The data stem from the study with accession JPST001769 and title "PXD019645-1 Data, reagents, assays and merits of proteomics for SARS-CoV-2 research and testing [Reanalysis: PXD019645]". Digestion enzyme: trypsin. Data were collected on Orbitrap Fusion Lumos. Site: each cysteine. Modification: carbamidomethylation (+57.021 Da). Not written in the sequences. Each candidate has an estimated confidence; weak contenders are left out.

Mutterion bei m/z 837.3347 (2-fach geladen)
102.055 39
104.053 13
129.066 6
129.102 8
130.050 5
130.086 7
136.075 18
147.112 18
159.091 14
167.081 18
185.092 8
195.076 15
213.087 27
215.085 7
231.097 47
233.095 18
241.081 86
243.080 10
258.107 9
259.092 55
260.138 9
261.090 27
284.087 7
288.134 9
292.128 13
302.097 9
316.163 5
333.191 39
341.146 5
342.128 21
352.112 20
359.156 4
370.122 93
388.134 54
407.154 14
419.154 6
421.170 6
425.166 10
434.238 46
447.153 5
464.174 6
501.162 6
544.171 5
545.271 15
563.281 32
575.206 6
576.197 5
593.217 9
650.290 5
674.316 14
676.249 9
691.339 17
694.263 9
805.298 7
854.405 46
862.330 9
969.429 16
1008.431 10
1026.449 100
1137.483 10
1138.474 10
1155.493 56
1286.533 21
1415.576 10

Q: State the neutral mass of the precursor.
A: (m/z − 1.00728) × 2 = 1672.655 Da.

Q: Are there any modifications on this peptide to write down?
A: No, none.

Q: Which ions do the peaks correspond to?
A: 102.055 = a1, 104.053 = Imm-M, 129.102 = y1-H2O, 130.086 = y1-NH3, 136.075 = Imm-Y, 147.112 = y1, 159.091 = Imm-W, 231.097 = a2, 233.095 = int EM-CO, 241.081 = b2-H2O, 243.080 = int EM-H2O, 258.107 = int QE, 259.092 = b2, 260.138 = int TW-CO, 261.090 = int EM, 284.087 = int EGD-H2O, 288.134 = int TW, 292.128 = int YQ, 302.097 = int EGD, 316.163 = y2-NH3, 333.191 = y2, 341.146 = int QET-H2O, 359.156 = int QET, 370.122 = b3-H2O, 388.134 = b3, 407.154 = int DYQ, 421.170 = int YQE, 434.238 = y3, 447.153 = int EMEG, 464.174 = int GDYQ, 501.162 = b4-H2O, 545.271 = y4-H2O, 563.281 = y4, 674.316 = y5-NH3, 691.339 = y5, 854.405 = y6, 969.429 = y7, 1008.431 = y8-H2O, 1026.449 = y8, 1137.483 = y9-H2O, 1138.474 = y9-NH3, 1155.493 = y9, 1286.533 = y10, 1415.576 = y11

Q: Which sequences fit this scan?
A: {"EEEMEGDYQETWK": "99%"}

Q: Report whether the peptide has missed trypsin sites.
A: No site was missed.

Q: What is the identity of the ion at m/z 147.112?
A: m/z 147.112 represents y1, namely the last residue (K), charge 1+.